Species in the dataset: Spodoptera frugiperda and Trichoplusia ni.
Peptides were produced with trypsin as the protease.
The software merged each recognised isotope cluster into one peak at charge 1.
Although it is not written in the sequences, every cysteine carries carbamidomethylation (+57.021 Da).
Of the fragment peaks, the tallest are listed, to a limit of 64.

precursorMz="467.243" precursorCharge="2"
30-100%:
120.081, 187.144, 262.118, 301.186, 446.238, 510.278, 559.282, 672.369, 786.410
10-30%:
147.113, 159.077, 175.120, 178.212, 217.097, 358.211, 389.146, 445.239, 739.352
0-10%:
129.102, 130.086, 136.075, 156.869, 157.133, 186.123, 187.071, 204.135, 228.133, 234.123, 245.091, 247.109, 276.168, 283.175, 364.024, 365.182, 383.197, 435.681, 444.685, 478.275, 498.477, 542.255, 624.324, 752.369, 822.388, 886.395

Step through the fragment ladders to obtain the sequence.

At charge 2+, a precursor m/z of 467.243 gives a neutral mass of 932.471 Da.

The y-ion series, read from the C-terminus, with a start of 19.018 (water plus a proton):
y1 147.113: +128.095 = K
y2 204.135: +57.022 = G
y3 301.186: +97.051 = P
y4 358.211: +57.025 = G
y5 445.239: +87.028 = S
y6 559.282: +114.043 = N
y7 672.369: +113.087 = L/I
y8 786.410: +114.041 = N
Remaining mass between the last y ion and MH+: 147.07 = F

The peptide matched here is FNLNSGPGK; its mass is calculated as 932.472 Da. Note that the steps do not separate L from I.

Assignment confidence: firm
Fragment annotation:
147.113 → y1
204.135 → y2
301.186 → y3
358.211 → y4
445.239 → y5
559.282 → y6
672.369 → y7
786.410 → y8
262.118 → b2
129.102 → y1-H2O
130.086 → y1-NH3
186.123 → y2-H2O
283.175 → y3-H2O
542.255 → y6-NH3
245.091 → b2-NH3
234.123 → a2
228.133 → internal NL
120.081 → Imm-F